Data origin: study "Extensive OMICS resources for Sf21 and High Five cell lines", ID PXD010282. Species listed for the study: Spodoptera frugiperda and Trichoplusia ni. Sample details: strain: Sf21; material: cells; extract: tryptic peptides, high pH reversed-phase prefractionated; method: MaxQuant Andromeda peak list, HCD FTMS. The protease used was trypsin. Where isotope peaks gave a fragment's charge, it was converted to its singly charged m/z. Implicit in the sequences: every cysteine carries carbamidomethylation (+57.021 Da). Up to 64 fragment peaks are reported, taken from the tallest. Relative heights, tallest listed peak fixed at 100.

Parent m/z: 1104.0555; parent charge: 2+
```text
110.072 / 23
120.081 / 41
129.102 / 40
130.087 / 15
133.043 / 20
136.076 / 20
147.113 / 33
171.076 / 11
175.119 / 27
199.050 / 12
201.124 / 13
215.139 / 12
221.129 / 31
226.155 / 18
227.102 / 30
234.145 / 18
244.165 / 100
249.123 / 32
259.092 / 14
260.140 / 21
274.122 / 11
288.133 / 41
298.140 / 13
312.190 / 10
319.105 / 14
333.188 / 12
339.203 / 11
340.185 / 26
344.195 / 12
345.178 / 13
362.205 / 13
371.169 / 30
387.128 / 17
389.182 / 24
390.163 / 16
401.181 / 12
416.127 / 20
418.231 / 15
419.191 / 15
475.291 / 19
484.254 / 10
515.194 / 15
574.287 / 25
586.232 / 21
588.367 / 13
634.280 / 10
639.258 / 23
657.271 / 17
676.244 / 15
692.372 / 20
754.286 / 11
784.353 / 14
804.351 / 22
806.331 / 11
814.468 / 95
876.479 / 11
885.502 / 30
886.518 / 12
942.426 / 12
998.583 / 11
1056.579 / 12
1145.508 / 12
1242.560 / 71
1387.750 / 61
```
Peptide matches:
#1 TWTLCGTPEYLAPEIIQSK (0.99)
Matched intensity: 44%; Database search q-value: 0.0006; Observed mass: 2206.096 Da
Identified fragments: 129.102 -> y1-H2O, 130.087 -> y1-NH3, 133.043 -> C(cam) immonium, 136.076 -> Y immonium, 147.113 -> y1, 234.145 -> y2, 260.140 -> a2, 288.133 -> b2, 298.140 -> internal APE, 319.105 -> internal CGT, 340.185 -> internal PEI, 344.195 -> y3-H2O, 345.178 -> y3-NH3, 362.205 -> y3, 371.169 -> b3-H2O, 389.182 -> b3, 390.163 -> internal PEY, 475.291 -> y4, 484.254 -> b4-H2O, 574.287 -> internal PEYLA, 588.367 -> y5, 814.468 -> y7, 885.502 -> y8, 998.583 -> y9, 1387.750 -> y12